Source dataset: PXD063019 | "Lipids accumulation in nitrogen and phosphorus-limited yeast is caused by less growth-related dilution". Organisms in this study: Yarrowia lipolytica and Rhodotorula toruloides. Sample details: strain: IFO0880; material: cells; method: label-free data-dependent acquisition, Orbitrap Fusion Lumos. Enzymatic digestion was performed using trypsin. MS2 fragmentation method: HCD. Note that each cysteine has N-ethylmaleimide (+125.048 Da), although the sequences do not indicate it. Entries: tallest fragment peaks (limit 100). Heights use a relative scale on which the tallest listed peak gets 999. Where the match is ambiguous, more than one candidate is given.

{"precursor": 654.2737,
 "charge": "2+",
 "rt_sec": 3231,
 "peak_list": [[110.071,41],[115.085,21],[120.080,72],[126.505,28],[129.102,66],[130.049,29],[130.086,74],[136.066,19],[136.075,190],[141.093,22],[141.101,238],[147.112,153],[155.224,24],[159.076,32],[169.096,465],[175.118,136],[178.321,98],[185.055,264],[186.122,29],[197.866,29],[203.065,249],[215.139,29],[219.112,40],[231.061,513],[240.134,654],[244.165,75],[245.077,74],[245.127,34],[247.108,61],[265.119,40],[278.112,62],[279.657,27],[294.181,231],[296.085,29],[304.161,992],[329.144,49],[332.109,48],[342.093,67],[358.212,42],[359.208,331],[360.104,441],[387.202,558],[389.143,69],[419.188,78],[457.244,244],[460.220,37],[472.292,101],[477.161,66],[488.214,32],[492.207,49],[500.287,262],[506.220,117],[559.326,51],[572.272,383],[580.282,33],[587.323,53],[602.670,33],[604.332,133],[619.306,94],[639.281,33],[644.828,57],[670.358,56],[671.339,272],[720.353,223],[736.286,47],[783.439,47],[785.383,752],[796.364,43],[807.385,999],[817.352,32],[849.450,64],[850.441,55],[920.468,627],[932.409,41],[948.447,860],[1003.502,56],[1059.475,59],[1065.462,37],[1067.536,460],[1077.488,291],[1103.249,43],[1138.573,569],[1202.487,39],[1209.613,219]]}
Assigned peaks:
m/z 147.112: y1 +K
m/z 294.181: y2 +F
m/z 457.244: y3 +Y
m/z 572.272: y4 +D
m/z 671.339: y5 +V
m/z 785.383: y6 +N
m/z 948.447: y7 +Y
m/z 1077.488: y8 +E
m/z 231.061: b2 +DD
m/z 360.104: b3 +E
m/z 736.286: b6 +YNV
m/z 129.102: y1-H2O
m/z 130.086: y1-NH3
m/z 1059.475: y8-H2O
m/z 342.093: b3-H2O
m/z 203.065: a2
m/z 332.109: a3
m/z 329.144: internal NVD
m/z 492.207: internal YNVD
m/z 120.080: immonium F
m/z 136.075: immonium Y
Best candidate: DDEYNVDYFK
Confidence: 99%
Chemical formula: C59H78N12O22; Monoisotopic mass: 1306.5354 Da; Mass error: -1.9 ppm; Bonds covered: 8 of 9; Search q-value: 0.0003; Precursor neutral mass: 1306.533 Da